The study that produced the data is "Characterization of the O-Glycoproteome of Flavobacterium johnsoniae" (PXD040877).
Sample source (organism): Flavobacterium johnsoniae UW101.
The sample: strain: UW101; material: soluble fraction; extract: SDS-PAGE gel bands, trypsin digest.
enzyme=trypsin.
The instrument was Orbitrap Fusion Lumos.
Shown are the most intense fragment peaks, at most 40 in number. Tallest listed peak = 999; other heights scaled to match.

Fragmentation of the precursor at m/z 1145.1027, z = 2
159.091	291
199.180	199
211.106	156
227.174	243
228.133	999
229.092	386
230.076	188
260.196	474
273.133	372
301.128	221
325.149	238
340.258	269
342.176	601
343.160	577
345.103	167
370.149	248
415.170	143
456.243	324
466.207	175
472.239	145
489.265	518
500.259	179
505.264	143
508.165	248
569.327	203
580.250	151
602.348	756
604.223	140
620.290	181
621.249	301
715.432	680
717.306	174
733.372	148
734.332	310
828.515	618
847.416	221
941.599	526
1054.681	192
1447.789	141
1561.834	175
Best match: INNWSLNDDYIILLLNDIK [very strong, 99%]
Elemental formula: C105H165N25O32
Monoisotopic mass: 2288.2052 Da
Mass error: -6.3 ppm
Explained intensity: 80%
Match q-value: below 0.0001
From protein: Transcription termination factor-like protein (Fjoh_2202, A5FHT9)
Protein positions: 95-113
Taxon: Flavobacterium johnsoniae
Order not fixed by the main ion series: I1-N2, W4-L6, D8-Y10, N16-D17, I18-K19
Peak assignments: 159.09: Imm-W; 199.18: internal II-CO; 211.11: b2-NH3; 227.17: internal II; 228.13: b2; 229.09: internal NN; 230.08: internal ND; 260.20: y2; 273.13: internal NW-CO; 301.13: internal NW; 325.15: b3-NH3; 340.26: internal IIL; 342.18: b3; 343.16: internal LND; 345.10: internal NDD; 415.17: internal NNW; 456.24: internal LLND; 472.24: y4-NH3; 489.27: y4; 505.26: internal DYII; 508.17: internal NDDY; 602.35: y5; 715.43: y6; 828.52: y7; 941.60: y8; 1054.68: y9; 1447.79: y12; 1561.83: y13